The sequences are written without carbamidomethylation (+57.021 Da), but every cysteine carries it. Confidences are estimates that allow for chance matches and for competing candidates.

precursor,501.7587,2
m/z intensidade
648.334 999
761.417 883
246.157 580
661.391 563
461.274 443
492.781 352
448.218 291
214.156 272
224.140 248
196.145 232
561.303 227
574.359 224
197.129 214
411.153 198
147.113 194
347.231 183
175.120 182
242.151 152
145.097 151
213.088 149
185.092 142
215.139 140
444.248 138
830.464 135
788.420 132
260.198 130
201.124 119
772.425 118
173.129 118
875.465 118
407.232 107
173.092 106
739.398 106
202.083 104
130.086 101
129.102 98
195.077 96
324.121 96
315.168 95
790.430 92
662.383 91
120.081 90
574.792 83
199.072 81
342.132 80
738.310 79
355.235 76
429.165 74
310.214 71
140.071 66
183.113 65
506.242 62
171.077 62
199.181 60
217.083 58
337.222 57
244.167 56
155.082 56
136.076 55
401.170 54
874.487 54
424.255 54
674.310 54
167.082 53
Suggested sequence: (pyro)-QTESLNSIK
Certainty: 99%
Other contenders: -
Calculated mass: 1001.5029 Da | Precursor error: -0.1 ppm | Matched intensity: 31% | Cleavages seen: 7 of 8 | Taxon: Caenorhabditis elegans | Observed mass: 1001.503 Da | Order not fixed by the main ion series: Q1-T2
Fragment annotation: {"129.102": "y1-H2O", "130.086": "y1-NH3", "147.113": "y1", "185.092": "a2", "195.077": "b2-H2O", "213.088": "b2", "260.198": "y2", "315.168": "internal-SLN", "324.121": "b3-H2O", "342.132": "b3", "347.231": "y3", "401.170": "a4", "411.153": "b4-H2O", "429.165": "b4", "444.248": "y4-NH3", "461.274": "y4", "574.359": "y5", "661.391": "y6", "772.425": "y7-H2O", "790.430": "y7"}

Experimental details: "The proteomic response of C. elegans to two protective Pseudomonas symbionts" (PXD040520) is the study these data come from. The sample material stems from Caenorhabditis elegans. Proteolysis was carried out with trypsin. For these measurements the instrument was Orbitrap Fusion Lumos and fragmentation was done by HCD.